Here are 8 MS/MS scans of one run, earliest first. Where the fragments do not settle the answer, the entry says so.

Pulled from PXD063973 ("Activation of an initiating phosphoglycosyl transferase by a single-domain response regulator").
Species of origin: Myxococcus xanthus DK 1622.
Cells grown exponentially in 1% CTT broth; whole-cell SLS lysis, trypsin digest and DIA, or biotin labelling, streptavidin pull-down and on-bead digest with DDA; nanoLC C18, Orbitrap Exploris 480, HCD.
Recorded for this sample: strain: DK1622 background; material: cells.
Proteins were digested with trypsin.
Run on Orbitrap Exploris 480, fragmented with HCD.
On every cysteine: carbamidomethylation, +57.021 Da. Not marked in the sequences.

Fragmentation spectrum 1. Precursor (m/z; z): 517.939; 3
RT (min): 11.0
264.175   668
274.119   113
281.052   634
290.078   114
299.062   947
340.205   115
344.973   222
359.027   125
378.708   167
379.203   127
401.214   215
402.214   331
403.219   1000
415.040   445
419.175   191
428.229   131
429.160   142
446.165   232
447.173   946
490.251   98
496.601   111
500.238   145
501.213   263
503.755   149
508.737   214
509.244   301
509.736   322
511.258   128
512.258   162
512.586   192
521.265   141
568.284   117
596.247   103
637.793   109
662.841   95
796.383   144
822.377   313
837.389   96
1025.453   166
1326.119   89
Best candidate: unidentified

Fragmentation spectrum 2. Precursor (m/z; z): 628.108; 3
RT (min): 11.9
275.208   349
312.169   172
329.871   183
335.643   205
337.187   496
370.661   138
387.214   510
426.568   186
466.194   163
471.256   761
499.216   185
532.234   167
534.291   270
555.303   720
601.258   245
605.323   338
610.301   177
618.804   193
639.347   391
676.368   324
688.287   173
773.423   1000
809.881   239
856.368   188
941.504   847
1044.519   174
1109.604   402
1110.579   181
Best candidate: no peptide assigned

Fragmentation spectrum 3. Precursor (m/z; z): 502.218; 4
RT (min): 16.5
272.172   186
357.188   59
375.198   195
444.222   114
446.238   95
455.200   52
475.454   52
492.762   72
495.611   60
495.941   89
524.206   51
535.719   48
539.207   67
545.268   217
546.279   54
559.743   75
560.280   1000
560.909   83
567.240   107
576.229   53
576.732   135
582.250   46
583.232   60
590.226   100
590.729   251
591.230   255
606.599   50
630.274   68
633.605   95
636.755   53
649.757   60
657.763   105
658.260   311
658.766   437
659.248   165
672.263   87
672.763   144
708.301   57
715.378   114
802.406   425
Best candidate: no peptide assigned

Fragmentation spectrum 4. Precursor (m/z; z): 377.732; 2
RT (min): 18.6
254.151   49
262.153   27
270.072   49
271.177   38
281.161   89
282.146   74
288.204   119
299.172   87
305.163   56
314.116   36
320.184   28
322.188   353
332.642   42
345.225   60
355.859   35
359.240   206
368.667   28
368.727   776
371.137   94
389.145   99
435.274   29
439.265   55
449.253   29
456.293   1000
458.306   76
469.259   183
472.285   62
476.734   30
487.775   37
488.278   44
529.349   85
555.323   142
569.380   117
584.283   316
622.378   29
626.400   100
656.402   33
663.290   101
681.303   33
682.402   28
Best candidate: QGLPALR (90%)
Assigned peaks: [(271.18, "a(3)+"), (281.16, "b(3)-H2O+"), (282.15, "b(3)-NH3+"), (288.20, "y(2)+"), (299.17, "b(3)+"), (359.24, "y(3)+"), (368.73, "parent-H2O++"), (439.27, "y(4)-NH3+"), (449.25, "b(5)-H2O+"), (456.29, "y(4)+"), (569.38, "y(5)+"), (626.40, "y(6)+")]

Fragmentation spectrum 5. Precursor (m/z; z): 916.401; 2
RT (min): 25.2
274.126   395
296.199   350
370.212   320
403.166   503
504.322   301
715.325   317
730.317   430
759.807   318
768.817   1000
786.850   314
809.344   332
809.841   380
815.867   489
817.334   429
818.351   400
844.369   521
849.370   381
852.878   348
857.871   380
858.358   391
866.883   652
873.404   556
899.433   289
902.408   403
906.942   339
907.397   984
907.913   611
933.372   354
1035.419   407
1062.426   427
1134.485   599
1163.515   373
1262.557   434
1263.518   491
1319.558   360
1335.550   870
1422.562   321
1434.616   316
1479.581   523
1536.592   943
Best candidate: unassigned

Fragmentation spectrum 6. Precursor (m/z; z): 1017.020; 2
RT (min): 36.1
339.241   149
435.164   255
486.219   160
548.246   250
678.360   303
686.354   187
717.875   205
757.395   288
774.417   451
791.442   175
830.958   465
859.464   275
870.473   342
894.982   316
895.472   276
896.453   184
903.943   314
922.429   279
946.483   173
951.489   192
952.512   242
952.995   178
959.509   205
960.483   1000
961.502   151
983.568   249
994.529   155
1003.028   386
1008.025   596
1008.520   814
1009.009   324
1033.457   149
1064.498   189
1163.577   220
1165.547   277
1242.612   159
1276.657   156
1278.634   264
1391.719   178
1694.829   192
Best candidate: unassigned

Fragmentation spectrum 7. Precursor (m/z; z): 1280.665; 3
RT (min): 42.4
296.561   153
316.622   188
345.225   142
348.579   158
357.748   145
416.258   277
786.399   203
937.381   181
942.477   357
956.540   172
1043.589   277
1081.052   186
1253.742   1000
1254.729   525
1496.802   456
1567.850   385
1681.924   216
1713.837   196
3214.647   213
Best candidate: RQQMIEGVAEVDDQLGELFLADQPISNEALIAAVR as its M+1 isotope (85%); or RQQMIEGVAEVDDQLGELFLADEPISNEALIAAVR (5%)
The fragments do not clearly separate these candidates.
Assigned peaks, assuming the first: [(345.23, "y(3)+"), (416.26, "y(4)+"), (786.40, "b(6)+"), (942.48, "b(8)+"), (956.54, "y(9)+"), (1043.59, "y(10)+"), (1253.74, "y(12)+"), (1496.80, "y(14)+"), (1567.85, "y(15)+")]

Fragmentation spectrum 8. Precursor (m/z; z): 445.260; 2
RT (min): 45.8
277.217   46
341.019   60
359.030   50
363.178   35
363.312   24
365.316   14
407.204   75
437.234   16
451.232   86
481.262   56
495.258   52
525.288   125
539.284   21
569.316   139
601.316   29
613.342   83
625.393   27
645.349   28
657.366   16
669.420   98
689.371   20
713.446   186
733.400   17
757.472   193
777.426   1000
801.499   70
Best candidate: unassigned